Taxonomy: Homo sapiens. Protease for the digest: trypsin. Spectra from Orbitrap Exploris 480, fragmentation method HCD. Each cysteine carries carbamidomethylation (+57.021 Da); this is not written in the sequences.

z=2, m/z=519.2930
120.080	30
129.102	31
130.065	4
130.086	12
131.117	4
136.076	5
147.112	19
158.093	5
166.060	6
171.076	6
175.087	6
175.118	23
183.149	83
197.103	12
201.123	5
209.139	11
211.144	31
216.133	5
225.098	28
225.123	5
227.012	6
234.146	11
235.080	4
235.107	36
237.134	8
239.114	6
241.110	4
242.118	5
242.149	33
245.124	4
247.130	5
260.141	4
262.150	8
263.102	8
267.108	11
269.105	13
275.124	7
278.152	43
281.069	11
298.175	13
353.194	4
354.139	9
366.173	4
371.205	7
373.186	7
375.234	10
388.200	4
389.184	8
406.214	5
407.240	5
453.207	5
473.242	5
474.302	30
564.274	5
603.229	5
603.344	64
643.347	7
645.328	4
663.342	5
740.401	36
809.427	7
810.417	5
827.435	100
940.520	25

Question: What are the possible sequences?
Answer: PLSHEVISR - 99%

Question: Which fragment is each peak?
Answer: y7 = 827.435; a2 = 183.149; y5 = 603.344; y6 = 740.401; b2 = 211.144; y4 = 474.302; internal SH = 225.098; y8 = 940.520; y1 = 175.118; b3 = 298.175; internal SH-CO = 197.103; internal HE = 267.108; y3 = 375.234; internal SHE = 354.139; y2 = 262.150; y7-H2O = 809.427; internal HE-CO = 239.114; internal SHEV = 453.207; b5 = 564.274; b6 = 663.342; internal LS = 201.123; y1-NH3 = 158.093; b6-H2O = 645.328; y2-NH3 = 245.124; internal HEV = 366.173

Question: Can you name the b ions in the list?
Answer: b2, b3, b5 and b6.

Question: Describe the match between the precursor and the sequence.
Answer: A theoretical m/z of 519.2905 puts the error at +4.7 ppm.